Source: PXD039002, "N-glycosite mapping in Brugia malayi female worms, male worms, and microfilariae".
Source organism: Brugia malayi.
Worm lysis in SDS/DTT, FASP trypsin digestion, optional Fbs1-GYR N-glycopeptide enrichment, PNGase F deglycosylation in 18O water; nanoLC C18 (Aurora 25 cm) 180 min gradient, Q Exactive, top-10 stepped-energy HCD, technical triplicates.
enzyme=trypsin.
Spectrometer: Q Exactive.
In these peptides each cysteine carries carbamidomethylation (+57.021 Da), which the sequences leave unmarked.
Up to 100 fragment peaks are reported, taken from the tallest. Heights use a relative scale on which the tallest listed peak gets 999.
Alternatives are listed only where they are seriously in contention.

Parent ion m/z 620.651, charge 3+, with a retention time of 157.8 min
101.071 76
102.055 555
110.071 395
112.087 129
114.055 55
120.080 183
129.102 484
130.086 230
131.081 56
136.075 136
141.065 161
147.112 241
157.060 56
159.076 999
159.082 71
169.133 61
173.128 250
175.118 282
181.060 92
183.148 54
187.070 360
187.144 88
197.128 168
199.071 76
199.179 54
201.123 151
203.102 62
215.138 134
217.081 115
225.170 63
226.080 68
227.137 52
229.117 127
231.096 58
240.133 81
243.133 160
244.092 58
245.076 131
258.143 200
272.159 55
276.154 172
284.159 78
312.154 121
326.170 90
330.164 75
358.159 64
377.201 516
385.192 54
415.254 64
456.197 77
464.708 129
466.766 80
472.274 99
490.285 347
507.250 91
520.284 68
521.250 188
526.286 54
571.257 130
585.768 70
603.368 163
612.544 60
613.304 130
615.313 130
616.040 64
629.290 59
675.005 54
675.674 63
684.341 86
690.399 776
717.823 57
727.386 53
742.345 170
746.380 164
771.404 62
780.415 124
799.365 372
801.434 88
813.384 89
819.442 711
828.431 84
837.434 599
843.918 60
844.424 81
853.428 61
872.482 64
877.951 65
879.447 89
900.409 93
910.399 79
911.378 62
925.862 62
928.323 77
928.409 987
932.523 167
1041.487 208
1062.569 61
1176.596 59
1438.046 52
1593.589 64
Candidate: DANNRIDELESILTEK, 0.99
Mods: none
Theoretical neutral mass: 1858.9272 Da
Matched intensity: 73%
Bond coverage: 13 of 15
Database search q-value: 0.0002
Protein match: TAR DNA-binding protein 43 N-terminal domain-containing protein (Bm9363, A0A4E9F1C6)
Residues: 794-809
Organism: Brugia malayi
Measured neutral mass: 1858.931 Da
Peak annotations: immonium E 102.06, immonium R-NH3 112.09, y1-H2O 129.10, y1-NH3 130.09, y1 147.11, a2 159.08, int SI-CO 173.13, b2 187.07, int LT-CO 187.14, int LT-H2O 197.13, int ES-H2O 199.07, int SI 201.12, int TE-CO 203.10, int LT 215.14, int ES 217.08, int ID 229.12, int TE 231.10, int EL 243.13, int DE 245.08, y2-H2O 258.14, y2 276.15, int LES-H2O 312.15, int LES 330.16, int IDE 358.16, y3 377.20, int NNR 385.19, int SILT 415.25, b8-NH3++ 456.20, b8++ 464.71, y8++ 466.77, y4-H2O 472.27, y4 490.29, b9++ 521.25, b5 571.26, b10++ 585.77, y5 603.37, b11++ 629.29, b6 684.34, y6 690.40, y13-H2O++ 771.40, y13++ 780.42, b7 799.37, y7-H2O 801.43, y7 819.44, y14-H2O++ 828.43, y14++ 837.43, a8 900.41, b8-H2O 910.40, b8-NH3 911.38, b8 928.41, y8 932.52, b9 1041.49, y10 1176.60